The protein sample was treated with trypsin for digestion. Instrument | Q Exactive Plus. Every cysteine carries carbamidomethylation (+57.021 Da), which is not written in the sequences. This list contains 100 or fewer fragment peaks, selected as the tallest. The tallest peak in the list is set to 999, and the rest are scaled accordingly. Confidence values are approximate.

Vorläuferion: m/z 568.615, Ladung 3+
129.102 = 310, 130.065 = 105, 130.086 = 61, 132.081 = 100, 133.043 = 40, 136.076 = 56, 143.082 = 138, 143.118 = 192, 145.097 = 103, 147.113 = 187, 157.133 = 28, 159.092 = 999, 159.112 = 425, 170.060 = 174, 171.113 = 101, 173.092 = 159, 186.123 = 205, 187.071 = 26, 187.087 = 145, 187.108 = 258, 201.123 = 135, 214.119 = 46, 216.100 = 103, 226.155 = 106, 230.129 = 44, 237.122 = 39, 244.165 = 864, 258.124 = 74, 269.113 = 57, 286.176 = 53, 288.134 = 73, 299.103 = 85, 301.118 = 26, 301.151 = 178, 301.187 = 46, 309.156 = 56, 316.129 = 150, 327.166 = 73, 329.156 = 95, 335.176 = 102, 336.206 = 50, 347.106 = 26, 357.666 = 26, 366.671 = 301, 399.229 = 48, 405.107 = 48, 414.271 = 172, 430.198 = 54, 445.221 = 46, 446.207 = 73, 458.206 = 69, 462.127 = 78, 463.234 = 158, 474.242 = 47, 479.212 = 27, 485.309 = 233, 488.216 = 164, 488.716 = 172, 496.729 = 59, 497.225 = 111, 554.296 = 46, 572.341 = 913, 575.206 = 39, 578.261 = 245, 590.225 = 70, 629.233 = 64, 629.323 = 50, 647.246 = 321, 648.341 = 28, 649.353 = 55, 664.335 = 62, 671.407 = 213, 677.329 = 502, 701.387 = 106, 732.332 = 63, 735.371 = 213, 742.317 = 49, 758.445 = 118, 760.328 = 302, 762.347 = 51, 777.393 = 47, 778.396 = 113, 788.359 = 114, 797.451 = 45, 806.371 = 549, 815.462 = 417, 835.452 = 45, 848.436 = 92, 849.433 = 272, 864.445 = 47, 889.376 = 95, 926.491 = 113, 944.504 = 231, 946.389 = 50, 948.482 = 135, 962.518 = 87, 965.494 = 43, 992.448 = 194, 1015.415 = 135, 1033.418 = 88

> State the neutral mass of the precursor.
(m/z − 1.00728) × 3 = 1702.823 Da.

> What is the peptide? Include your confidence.
GKDECGIEGSVSAGLPK
Confidence: confident

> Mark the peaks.
129.10: y1-H2O, 130.09: y1-NH3, 133.04: immonium C(cam), 147.11: y1, 186.12: b2, 216.10: internal SAG, 226.16: y2-H2O, 244.17: y2, 301.15: b3, 336.21: y7++, 399.23: y9-H2O++, 405.11: internal DEC, 414.27: y4, 430.20: b4, 462.13: internal DECG, 485.31: y5, 572.34: y6, 590.23: b5, 629.23: b6-H2O, 647.25: b6, 671.41: y7, 732.33: a7, 742.32: b7-H2O, 758.45: y8, 760.33: b7, 797.45: y9-H2O, 815.46: y9, 889.38: b8, 926.49: y10-H2O, 944.50: y10, 946.39: b9, 1015.42: b10-H2O, 1033.42: b10

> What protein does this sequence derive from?
Peptidase C1A papain C-terminal domain-containing protein (NEZAVI_LOCUS15683, A0A9P0HS85), residues 317 to 333.

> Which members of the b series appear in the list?
b2, b3, b4, b5, b6, b7, b8, b9 and b10.

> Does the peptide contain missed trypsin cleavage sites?
Yes, 1; the enzyme did not cut after K2.